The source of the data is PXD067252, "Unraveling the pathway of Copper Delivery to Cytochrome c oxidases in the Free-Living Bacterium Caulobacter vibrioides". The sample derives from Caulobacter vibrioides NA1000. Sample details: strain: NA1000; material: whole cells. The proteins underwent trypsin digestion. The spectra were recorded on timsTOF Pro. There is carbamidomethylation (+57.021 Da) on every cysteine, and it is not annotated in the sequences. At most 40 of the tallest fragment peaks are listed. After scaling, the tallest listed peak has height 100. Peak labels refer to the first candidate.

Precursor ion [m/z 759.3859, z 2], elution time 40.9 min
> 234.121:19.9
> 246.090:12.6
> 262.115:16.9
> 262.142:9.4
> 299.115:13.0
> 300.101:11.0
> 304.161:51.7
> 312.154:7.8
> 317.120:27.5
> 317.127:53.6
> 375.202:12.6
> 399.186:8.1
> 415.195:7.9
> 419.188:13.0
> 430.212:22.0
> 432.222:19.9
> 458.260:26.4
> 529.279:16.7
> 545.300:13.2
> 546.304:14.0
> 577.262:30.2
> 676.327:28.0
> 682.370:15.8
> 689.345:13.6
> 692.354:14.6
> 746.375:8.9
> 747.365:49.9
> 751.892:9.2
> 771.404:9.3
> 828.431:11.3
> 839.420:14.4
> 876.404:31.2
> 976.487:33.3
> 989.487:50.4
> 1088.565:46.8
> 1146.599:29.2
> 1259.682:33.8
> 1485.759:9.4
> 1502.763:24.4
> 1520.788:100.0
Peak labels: 246.090: b2, 299.115: b3-H2O, 300.101: b3-NH3, 304.161: y2, 317.127: b3, 419.188: y3, 430.212: b4, 529.279: b5, 577.262: y5, 676.327: y6, 747.365: y7, 771.404: b7, 876.404: y8, 989.487: y9, 1088.565: y10
Interpretation: NMALVLEAVASN[Deamidated]ER
Conf.: 99%
Other candidates: none close
Calculated mass: 1516.7555 Da; Mass error: +1.1 ppm; Matched intensity: 47%; Source protein: Small ribosomal subunit protein uS4 (rpsD, B8H053); Protein's organism: Caulobacter vibrioides; Order not fixed by the main ion series: N1-M2, A10-S11, E13-R14